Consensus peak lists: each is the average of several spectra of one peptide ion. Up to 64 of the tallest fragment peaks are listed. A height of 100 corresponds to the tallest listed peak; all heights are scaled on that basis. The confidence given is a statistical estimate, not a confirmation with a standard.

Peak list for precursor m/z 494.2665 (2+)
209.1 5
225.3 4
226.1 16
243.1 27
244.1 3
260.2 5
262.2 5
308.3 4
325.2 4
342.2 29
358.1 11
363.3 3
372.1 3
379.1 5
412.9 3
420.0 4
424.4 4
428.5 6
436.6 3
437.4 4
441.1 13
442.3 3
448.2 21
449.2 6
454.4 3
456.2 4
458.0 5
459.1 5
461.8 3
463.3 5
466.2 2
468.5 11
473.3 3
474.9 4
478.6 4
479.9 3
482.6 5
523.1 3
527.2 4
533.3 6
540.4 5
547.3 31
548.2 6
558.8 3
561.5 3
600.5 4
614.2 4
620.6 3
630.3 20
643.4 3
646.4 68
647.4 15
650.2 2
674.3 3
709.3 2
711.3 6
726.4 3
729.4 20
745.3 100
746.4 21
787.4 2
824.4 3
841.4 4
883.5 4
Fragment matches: 745.3 y6; 646.4 y5; 547.3 y4; 342.2 b3; 243.1 b2; 448.2 y3; 746.4 y6 isotope; 226.1 b2-NH3; 647.4 y5 isotope; 441.1 b4; 548.2 y4 isotope; 449.2 y3 isotope; 540.4 b5; 262.2 y2; 325.2 b3-NH3; 841.4 b7; 824.4 b7-NH3; 726.4 b6; 442.3 b4 isotope; 709.3 b6-NH3
Shortlist:
* NQVVVWDK	confident, 99%
Modifications: none | Molecular formula: C45H70N12O13 | Monoisotopic mass: 986.5185 Da | Source protein: Signal peptidase complex subunit 3 (spc3, Q10259) | Location: 106-113 | Taxon: Schizosaccharomyces pombe | Order taken from the database: N1-Q2

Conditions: organism=Schizosaccharomyces pombe. Precursors were fragmented using CID. MS2 resolution: low (0.5 m/z tolerance).